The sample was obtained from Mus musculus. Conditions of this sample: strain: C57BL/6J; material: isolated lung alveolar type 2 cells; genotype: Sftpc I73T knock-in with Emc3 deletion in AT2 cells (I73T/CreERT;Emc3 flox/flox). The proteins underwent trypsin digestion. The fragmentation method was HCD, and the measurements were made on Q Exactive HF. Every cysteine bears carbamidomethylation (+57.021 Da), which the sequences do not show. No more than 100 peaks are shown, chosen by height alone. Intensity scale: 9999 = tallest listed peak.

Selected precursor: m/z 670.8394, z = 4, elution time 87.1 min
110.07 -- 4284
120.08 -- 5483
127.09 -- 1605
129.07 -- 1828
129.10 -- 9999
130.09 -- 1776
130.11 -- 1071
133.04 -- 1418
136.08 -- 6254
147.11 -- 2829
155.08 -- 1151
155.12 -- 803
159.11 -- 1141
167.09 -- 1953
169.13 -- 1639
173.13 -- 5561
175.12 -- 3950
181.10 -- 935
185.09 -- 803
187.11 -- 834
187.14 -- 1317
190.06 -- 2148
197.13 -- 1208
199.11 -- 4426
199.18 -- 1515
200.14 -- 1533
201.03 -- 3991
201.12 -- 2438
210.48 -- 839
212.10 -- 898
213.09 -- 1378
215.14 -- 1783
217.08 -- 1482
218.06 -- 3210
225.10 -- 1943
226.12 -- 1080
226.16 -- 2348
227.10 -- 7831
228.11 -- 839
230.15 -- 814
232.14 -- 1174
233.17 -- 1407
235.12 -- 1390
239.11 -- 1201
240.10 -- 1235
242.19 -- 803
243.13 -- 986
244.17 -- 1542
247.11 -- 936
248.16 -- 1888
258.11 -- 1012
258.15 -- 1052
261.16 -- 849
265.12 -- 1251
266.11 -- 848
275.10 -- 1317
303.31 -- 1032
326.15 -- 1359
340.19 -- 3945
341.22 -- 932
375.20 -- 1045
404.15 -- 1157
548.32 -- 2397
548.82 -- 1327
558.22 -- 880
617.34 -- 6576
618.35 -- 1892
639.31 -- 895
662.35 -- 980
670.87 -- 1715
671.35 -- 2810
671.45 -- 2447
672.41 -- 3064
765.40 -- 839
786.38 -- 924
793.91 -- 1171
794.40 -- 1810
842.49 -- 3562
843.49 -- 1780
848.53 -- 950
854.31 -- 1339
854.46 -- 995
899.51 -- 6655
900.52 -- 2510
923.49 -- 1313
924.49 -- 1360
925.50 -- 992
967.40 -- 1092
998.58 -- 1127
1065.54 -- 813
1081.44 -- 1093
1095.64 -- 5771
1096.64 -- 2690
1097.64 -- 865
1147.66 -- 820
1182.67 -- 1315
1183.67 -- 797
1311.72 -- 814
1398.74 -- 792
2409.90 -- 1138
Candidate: GCPEIISHTVGMSESPVGPKPTMLR - very high, 99%
Modifications: only the fixed ones | Monoisotopic mass: 2679.3183 Da | Matched intensity: 33% | Bonds covered: 11 of 24 | From protein: Tensin-3 (Tns3, Q5SSZ5) | Location: 880-904
Fragment matches: 110.07 = imm H; 133.04 = imm C(cam); 175.12 = y1; 190.06 = a2; 218.06 = b2; 258.15 = int. TVG; 326.15 = int. SHT; 340.19 = int. PEI; 548.32 = y10^2; 548.82 = y10^2 13C; 617.34 = y5; 618.35 = y5 13C; 793.91 = y15^2; 794.40 = y15^2 13C; 842.49 = y7; 843.49 = y7 13C; 899.51 = y8; 900.52 = y8 13C; 998.58 = y9; 1095.64 = y10; 1096.64 = y10 13C; 1097.64 = y10 13C2; 1182.67 = y11; 1183.67 = y11 13C; 1311.72 = y12; 1398.74 = y13